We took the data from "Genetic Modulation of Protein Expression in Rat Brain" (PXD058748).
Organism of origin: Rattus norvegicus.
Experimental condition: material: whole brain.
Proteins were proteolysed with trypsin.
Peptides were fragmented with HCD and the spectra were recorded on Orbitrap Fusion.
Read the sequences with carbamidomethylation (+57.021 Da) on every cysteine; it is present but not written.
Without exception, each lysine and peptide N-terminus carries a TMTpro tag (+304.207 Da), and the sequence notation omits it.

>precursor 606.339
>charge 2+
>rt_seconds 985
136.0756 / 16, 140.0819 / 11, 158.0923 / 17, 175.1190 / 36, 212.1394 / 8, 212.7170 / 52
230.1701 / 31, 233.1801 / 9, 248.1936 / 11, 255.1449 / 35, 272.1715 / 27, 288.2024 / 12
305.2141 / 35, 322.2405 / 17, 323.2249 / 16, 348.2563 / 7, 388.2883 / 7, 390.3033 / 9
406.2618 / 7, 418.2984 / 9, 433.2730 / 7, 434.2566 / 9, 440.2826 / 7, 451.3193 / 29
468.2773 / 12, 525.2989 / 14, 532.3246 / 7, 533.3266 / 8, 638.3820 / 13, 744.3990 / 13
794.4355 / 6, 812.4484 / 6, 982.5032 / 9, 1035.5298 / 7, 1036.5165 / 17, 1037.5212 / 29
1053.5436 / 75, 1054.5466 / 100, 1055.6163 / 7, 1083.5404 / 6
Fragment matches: y_1 +R = 175.1190; y_2 +P = 272.1715; y_7 = 744.3990; b_1 +Y = 468.2773; b_2 +G = 525.2989; b_3 +L = 638.3820; b_5 +SS = 812.4484; y_1-NH3 = 158.0923; y_2-NH3 = 255.1449; b_5-H2O = 794.4355; a_1 = 440.2826; imm(Y) = 136.0756; intact tag = 305.2141
Match: YGLSSQPR
Confidence: firm, 99%
Also possible: nothing close
Mods: only the fixed ones | Formula: C47[13C]7H87N13[15N]2O16 | Theoretical neutral mass: 1210.6631 Da | Share of listed intensity explained: 31% | Backbone bonds with an ion: 6 of 7 | Observed mass: 1210.663 Da